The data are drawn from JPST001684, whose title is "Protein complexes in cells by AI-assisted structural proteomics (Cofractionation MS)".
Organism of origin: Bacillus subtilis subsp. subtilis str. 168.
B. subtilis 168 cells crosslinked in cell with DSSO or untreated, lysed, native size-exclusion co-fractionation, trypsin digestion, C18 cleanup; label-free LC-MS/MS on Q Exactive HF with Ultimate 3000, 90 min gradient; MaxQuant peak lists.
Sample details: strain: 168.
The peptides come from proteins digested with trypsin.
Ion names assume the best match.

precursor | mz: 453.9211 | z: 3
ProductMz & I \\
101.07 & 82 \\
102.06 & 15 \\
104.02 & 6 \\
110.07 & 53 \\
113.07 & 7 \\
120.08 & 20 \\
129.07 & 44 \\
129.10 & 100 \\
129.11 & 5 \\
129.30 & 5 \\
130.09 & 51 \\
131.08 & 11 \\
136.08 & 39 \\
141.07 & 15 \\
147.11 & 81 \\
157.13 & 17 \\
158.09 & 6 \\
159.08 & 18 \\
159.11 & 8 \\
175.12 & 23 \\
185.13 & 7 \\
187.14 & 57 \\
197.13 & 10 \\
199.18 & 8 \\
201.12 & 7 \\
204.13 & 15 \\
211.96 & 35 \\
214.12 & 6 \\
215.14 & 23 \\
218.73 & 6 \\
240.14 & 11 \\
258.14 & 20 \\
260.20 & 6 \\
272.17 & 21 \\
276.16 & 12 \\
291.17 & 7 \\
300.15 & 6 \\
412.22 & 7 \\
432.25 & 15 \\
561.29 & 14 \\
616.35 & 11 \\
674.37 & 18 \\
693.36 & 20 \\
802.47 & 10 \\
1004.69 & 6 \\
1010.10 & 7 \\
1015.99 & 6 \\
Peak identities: y1 at 147.11, y2 at 276.16, y4 at 432.25, y5 at 561.29, y6 at 674.37, y7 at 802.47, y12^2 at 616.35, b2 at 129.07, y1-H2O at 129.10, y1-NH3 at 130.09, y2-H2O at 258.14, a2 at 101.07, a3 at 158.09, immonium E at 102.06
Proposed peptides:
* GAGTGTIKIEGVEK | firm, 99%
Error: +0.7 ppm
Matched intensity: 49%
Backbone bonds with an ion: 7 of 13
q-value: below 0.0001
From protein: UDP-N-acetylglucosamine 1-carboxyvinyltransferase 1 (murAA, P70965)
Organism: Bacillus subtilis